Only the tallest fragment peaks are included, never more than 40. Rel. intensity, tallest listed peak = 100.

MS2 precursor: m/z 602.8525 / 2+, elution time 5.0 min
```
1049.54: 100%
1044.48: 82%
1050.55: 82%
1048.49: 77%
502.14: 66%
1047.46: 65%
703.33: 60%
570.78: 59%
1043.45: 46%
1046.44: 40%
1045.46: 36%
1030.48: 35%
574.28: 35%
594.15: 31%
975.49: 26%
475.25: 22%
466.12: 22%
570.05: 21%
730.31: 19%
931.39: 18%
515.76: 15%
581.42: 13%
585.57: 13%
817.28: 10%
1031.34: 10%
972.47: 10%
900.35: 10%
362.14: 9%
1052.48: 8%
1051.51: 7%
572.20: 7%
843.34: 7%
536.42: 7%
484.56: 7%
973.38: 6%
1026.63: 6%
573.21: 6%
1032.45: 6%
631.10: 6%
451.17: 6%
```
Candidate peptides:
* [iTRAQ8plex]-GLVENNVR [high]
Chemical formula: C44[13C]7H89N16[15N]O16; Precursor error: +2.2 ppm; Source protein: Bifunctional purine biosynthesis protein ADE16 (ADE16, P54113); Protein positions: 24-31; Protein's organism: Saccharomyces cerevisiae; Neutral mass: 1203.690 Da
Fragment annotation:
y4 502.14
y5 631.10
y6 730.31
y7 843.34
b1 362.14
b2 475.25
b3 574.28
b4 703.33
b5 817.28
b6 931.39
b7 1030.48
b7 M+1 1031.34

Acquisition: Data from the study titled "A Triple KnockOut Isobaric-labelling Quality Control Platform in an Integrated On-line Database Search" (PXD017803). Source species: Saccharomyces cerevisiae. Yeast digests labelled with TMTpro following the SL-TMT protocol; analysed on Orbitrap Fusion/Fusion Lumos by real-time search SPS-MS3 or high-resolution MS2. The enzyme used for digestion was trypsin. MS2 fragmentation method: CID. Fragments were measured at unit resolution, so match them within 0.5 m/z.